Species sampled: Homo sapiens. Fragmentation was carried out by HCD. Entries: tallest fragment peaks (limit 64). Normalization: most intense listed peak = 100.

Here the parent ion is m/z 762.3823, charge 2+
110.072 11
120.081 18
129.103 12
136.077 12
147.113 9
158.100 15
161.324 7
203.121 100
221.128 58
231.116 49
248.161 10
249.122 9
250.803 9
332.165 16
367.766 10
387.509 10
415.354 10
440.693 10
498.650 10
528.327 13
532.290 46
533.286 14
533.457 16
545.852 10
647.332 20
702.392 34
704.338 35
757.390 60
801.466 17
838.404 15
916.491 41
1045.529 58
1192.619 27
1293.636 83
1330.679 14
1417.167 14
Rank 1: MVTFEDVAVHFTK, 99%
Theoretical neutral mass: 1522.7490 Da
Precursor error: +0.7 ppm
Organism: Homo sapiens
Precursor neutral mass: 1522.750 Da
Residues the ladder does not order: M1-V2, A8-V9, H10-F11
Assignments: {"imm(H)": 110.07, "imm(F)": 120.08, "y1-H2O": 129.10, "y1": 147.11, "a2": 203.12, "TF-CO internal": 221.13, "b2": 231.12, "y2": 248.16, "TF internal": 249.12, "b3": 332.17, "y4": 532.29, "y11++": 647.33, "y6": 702.39, "y7": 801.47, "y8": 916.49, "y9": 1045.53, "y10": 1192.62, "y11": 1293.64}